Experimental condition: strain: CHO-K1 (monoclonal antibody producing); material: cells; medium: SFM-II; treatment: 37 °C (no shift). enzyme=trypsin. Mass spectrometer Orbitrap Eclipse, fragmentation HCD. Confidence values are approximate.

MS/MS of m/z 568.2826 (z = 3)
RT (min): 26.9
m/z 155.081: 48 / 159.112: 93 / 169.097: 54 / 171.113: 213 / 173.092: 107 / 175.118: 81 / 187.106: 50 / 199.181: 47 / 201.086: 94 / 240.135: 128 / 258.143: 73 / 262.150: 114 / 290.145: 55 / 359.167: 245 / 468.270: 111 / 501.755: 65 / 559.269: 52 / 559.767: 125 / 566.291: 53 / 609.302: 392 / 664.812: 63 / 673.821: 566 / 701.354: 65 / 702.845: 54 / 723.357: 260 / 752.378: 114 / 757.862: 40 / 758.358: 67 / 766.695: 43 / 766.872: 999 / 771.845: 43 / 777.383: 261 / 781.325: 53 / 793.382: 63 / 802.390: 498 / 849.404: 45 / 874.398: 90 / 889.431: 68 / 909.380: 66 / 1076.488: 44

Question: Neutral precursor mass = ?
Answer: (m/z − 1.00728) × 3 = 1701.826 Da.

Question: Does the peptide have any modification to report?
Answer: None.

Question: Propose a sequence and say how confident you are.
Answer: VASVESQGQEVSGNRR, 0.99

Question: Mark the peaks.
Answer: 766.872 [y14++], 673.821 [y12++], 802.390 [y15++], 609.302 [y11++], 723.357 [y13++], 171.113 [b2+], 240.135 [b3-H2O+], 159.112 [internal-SV-CO], 175.118 [y1+], 258.143 [b3+], 758.358 [b8+], 501.755 [y9++], 664.812 [y12-H2O++], 793.382 [y15-H2O++], 169.097 [internal-SV-H2O], 187.106 [internal-SV], 757.862 [y14-H2O++]